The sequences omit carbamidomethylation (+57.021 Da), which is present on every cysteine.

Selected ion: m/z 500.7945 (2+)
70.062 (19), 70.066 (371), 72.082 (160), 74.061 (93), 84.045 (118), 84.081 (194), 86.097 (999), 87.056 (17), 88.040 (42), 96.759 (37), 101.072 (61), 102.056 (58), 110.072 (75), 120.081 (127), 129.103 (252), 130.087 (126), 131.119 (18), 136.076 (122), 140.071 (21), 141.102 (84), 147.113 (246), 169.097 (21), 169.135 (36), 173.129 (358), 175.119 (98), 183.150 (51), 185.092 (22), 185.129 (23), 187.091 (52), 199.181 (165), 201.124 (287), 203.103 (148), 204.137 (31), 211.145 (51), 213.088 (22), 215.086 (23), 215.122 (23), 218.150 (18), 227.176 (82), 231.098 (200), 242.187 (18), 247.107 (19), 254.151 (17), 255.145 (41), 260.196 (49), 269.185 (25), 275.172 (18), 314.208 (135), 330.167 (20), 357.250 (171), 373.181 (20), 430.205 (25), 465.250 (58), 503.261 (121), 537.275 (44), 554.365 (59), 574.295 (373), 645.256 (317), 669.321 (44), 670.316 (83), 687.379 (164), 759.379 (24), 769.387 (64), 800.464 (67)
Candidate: SIILASGSPR (near certain)
Elemental formula: C43H77N13O14
Calculated mass: 999.5713 Da
Mass error: +3.1 ppm
Backbone bonds with an ion: 5 of 9
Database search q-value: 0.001
Source protein: Uncharacterized protein (TRIADDRAFT_57097, B3S0L9)
Neutral mass: 999.574 Da
Annotated peaks: 86.097 [imm. L/I] | 574.295 [y(6)] | 70.066 [imm. P] | 173.129 [a(2)] | 201.124 [b(2)] | 199.181 [int. II-CO] | 687.379 [y(7)] | 314.208 [b(3)] | 503.261 [y(5)] | 175.119 [y(1)] | 227.176 [int. II] | 800.464 [y(8)] | 255.145 [y(2)-NH3] | 185.129 [int. LA] | 185.092 [int. SP]

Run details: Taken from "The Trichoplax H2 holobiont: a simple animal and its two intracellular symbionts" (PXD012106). Species: Trichoplax sp. H2. Digestion protease: trypsin. The instrument in this experiment was Q Exactive; ions were fragmented by HCD.